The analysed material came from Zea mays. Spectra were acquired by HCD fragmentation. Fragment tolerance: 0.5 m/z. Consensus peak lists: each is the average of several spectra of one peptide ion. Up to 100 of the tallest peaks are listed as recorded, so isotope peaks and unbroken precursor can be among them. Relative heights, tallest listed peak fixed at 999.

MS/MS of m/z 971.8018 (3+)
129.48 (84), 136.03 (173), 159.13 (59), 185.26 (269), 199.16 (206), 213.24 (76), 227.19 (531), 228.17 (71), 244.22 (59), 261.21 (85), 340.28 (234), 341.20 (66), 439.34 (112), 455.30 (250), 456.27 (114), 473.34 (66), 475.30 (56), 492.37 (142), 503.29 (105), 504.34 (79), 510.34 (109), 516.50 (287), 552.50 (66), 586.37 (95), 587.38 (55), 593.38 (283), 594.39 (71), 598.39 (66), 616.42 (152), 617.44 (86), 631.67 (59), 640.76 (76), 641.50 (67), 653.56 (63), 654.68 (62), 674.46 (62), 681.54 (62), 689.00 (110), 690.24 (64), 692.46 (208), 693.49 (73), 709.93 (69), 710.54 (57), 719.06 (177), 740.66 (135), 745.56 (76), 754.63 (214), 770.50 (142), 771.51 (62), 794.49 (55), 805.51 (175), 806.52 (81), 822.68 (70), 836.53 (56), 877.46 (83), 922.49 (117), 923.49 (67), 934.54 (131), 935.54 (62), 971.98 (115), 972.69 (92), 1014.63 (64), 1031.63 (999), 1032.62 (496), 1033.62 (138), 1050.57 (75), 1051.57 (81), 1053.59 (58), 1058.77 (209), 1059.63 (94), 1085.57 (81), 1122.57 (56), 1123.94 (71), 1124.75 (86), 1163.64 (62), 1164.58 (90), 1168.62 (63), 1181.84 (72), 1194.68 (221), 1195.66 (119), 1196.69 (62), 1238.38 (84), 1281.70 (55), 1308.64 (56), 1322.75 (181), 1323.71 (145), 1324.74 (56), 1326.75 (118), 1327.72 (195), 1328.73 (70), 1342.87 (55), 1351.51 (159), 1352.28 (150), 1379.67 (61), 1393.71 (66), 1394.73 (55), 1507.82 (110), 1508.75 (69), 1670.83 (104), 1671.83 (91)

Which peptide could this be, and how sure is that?
VIPEIDMPGHTGSWAGAYPEIVTC[Carbamidomethyl]ANK
Estimated confidence: 99%

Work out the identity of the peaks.
136.03 (imm. Y), 159.13 (imm. W), 185.26 (a2), 213.24 (b2), 244.22 (y2-NH3), 261.21 (y2), 439.34 (b4), 475.30 (y4-NH3), 492.37 (y4), 516.50 (y9++), 552.50 (b5), 593.38 (y5), 594.39 (y5 13C), 674.46 (y6-H2O), 692.46 (y6), 693.49 (y6 13C), 770.50 (a7), 805.51 (y7), 806.52 (y7 13C), 877.46 (b8-H2O), 934.54 (y8), 935.54 (y8 13C), 1014.63 (y9-NH3), 1031.63 (y9), 1032.62 (y9 13C), 1058.77 (y20++), 1181.84 (y22++), 1194.68 (y10), 1195.66 (y10 13C), 1238.38 (y23++), 1322.75 (y12), 1323.71 (y12 13C), 1351.51 (y25++), 1393.71 (y13), 1394.73 (y13 13C)

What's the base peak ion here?
m/z 1031.63 = y9; the last 9 residues (PEIVTCANK), charge 1+.

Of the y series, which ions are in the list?
y2, y4, y5, y6, y7, y8, y9, y10, y12, y13, y20, y22, y23 and y25.

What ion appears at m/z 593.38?
That peak, m/z 593.38, is y5: the last 5 residues (TCANK), charge 1+.

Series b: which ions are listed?
b2, b4 and b5.